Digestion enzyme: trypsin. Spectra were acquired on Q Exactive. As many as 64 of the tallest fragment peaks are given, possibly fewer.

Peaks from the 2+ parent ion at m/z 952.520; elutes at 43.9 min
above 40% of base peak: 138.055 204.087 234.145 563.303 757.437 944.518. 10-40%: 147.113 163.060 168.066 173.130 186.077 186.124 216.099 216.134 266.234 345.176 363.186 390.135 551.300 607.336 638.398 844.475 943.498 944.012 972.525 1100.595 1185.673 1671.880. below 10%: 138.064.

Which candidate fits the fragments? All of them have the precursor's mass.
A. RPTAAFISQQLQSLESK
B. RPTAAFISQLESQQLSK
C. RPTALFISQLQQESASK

A
b and y ions matched in the spectrum: 9 for A, 5 for B and 2 for C.

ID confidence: near certain
Ion assignments: 147.113 [y1] | 216.099 [int(SQ)] | 216.134 [y2-H2O] | 234.145 [y2] | 345.176 [y3-H2O] | 363.186 [y3] | 563.303 [y5] | 607.336 [b11 2+] | 757.437 [b7] | 844.475 [b8] | 944.012 [precursor-NH3 2+] | 944.518 [precursor-NH3 2+ iso1] | 972.525 [b9] | 1100.595 [b10]